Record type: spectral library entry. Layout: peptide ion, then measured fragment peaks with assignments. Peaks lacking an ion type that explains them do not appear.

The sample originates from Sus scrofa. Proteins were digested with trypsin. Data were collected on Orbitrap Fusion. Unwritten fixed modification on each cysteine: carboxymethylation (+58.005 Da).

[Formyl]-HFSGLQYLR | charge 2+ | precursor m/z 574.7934
(110.072 | 39) "imm H"
(120.081 | 17) "imm F"
(136.076 | 12) "imm Y"
(138.067 | 5) "a(1)"
(166.062 | 78) "b(1)"
(175.120 | 22) "y(1)"
(285.137 | 19) "a(2)"
(288.204 | 5) "y(2)"
(295.121 | 10) "b(2)-H2O"
(313.132 | 25) "b(2)"
(382.153 | 7) "b(3)-H2O"
(400.164 | 5) "b(3)"
(439.176 | 6) "b(4)-H2O"
(451.269 | 8) "y(3)"
(457.187 | 5) "b(4)"
(565.794 | 50) "precursor-H2O²⁺"
(579.328 | 11) "y(4)"
(692.410 | 8) "y(5)"
(749.433 | 36) "y(6)"
(818.457 | 5) "y(7)-H2O"
(819.445 | 4) "y(7)-NH3"
(836.465 | 100) "y(7)"
(983.533 | 42) "y(8)"
Probability: 90%